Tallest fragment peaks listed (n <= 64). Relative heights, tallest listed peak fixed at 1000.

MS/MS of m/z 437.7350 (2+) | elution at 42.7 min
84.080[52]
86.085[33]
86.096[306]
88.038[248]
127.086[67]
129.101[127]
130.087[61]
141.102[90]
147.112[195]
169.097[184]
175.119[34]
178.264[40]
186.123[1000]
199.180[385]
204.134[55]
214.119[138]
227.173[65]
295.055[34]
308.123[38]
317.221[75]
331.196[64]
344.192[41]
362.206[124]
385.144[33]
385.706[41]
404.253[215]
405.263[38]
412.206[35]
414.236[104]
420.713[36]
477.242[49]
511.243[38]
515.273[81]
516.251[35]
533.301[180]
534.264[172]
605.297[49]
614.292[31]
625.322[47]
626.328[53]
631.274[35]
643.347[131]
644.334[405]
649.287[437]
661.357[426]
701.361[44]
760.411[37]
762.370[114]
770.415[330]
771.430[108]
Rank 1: NVQESGIK 0.99
Modified residues: none; Formula: C36H63N11O14; Monoisotopic mass: 873.4556 Da; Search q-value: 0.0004; Measured neutral mass: 873.455 Da
Fragment assignments:
| m/z | ion |
|---|---|
| 186.123 | a2 |
| 661.357 | y6 |
| 644.334 | y6-NH3 |
| 86.096 | L/I immonium |
| 404.253 | y4 |
| 147.112 | y1 |
| 533.301 | y5 |
| 214.119 | b2 |
| 643.347 | y6-H2O |
| 129.101 | y1-H2O |
| 515.273 | y5-H2O |
| 317.221 | y3 |
| 130.087 | y1-NH3 |
| 760.411 | y7 |

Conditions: Sample conditions: organism: Saccharomyces cerevisiae. Digestion protease: trypsin. Tandem mass spectra were obtained by HCD.